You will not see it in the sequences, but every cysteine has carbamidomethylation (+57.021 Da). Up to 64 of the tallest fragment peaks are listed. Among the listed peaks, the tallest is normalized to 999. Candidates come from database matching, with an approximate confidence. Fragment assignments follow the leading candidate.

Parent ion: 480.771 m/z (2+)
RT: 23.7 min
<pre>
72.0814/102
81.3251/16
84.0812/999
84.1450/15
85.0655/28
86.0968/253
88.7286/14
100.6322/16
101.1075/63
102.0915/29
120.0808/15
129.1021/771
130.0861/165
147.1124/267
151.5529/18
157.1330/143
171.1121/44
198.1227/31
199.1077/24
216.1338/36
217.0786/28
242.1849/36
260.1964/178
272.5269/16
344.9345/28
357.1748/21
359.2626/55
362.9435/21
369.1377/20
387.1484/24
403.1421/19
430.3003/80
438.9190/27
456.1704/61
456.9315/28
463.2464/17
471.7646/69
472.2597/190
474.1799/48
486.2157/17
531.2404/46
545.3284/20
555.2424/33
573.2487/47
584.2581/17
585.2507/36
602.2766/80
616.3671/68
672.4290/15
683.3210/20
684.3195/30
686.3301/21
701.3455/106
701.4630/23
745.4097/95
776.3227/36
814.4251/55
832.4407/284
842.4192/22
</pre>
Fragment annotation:
147.1124	y1 +K
260.1964	y2 +L
359.2626	y3 +V
430.3003	y4 +A
545.3284	y5 +D
616.3671	y6 +A
745.4097	y7 +E
832.4407	y8 +S
216.1338	b2 +KS
531.2404	b5 +EAD
602.2766	b6 +A
701.3455	b7 +V
814.4251	b8 +L
129.1021	y1-18
130.0861	y1-17
242.1849	y2-18
198.1227	b2-18
199.1077	b2-17
585.2507	b6-17
684.3195	b7-17
101.1075	a1
471.7646	parent-18^2
472.2597	parent-17^2
171.1121	internal AV
357.1748	internal ADAV
387.1484	internal EADA
403.1421	internal SEAD
72.0814	imm V
84.0812	imm K-17
86.0968	imm L/I
Proposed peptide: KSEADAVLK
Est. probability: 99%
PTMs: none | Chemical formula: C41H73N11O15 | Bonds covered: 8 of 8 | Source protein: P-type calcium transport ATPase (BATR1942_05620, A0ABN3ZBE9) | Protein positions: 485-493 | Taxon: Bacillus atrophaeus | Order taken from the database: none

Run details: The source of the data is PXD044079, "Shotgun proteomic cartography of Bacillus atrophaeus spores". Material from Bacillus atrophaeus ATCC 9372 was analysed. Conditions of this sample: strain: ATCC 9372; material: spores; extract: SDS-PAGE single band, trypsin digest. Digestion: trypsin. Instrument for these spectra: Q Exactive HF.